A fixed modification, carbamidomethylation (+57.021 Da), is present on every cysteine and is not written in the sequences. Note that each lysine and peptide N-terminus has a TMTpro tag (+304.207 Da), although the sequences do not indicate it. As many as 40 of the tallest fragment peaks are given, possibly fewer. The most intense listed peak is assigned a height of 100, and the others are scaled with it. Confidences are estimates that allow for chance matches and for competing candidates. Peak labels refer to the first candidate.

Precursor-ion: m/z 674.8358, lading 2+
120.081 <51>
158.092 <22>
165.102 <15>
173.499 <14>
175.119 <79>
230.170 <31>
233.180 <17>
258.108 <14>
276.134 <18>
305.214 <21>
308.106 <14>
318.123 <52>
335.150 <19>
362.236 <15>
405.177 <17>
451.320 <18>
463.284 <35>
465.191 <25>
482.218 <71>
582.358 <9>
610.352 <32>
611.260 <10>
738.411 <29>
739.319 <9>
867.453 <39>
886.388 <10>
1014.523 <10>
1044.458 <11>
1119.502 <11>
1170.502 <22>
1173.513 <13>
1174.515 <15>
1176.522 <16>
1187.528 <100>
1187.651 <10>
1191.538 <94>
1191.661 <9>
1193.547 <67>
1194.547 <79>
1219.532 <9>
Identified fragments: {"y1": 175.119, "y3": 482.218, "y2-NH3": 318.123, "immonium F": 120.081, "b5": 867.453, "b2": 463.284, "b3": 610.352, "b4": 738.411, "y3-NH3": 465.191, "y1-NH3": 158.092, "cleaved tag": 305.214, "y2": 335.150, "internal-FQ": 276.134, "internal-FQE": 405.177, "b1": 362.236, "internal-FC": 308.106, "internal-QE": 258.108, "y6": 886.388, "y4": 611.260, "b6": 1014.523, "y5": 739.319, "a3": 582.358}
Interpretation: GTFQEFCR [0.99]
Chemical formula: C53[13C]7H90N14[15N]2O17S
Theoretical neutral mass: 1347.6566 Da
Explained intensity: 52%
Bond coverage: 7 of 7
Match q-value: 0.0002
Taxon: Rattus norvegicus
Measured neutral mass: 1347.657 Da

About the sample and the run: The sample was obtained from Rattus norvegicus. The protease used was trypsin. Spectra were recorded on Orbitrap Fusion using HCD fragmentation.